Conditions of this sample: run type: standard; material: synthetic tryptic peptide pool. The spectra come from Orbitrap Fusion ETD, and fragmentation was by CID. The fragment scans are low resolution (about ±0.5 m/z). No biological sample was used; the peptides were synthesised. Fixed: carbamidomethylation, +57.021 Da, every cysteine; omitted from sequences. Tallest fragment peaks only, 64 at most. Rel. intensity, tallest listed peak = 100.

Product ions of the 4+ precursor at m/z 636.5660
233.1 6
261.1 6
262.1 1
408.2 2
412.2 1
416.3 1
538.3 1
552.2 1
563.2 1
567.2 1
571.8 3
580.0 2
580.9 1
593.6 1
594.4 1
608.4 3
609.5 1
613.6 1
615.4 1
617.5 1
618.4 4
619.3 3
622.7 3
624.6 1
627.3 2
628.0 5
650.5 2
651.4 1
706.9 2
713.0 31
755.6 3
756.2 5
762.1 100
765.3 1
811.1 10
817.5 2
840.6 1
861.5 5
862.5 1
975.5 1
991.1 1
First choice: LFFPEGGALKEHFSSMDSFQLR
ID confidence: 99%
Modifications: none
Elemental formula: C117H171N29O33S
Monoisotopic mass: 2542.2315 Da
Precursor mass error: +1.3 ppm
Matched intensity: 70%
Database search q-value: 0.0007
Observed mass: 2542.235 Da
Residues the ladder does not order: P4-G6, G7-R22
Assignments: a2 at 233.1, b2 at 261.1, y16(3+) at 618.4, y19(3+) at 713.0, y20(3+) at 762.1, y21(3+) at 811.1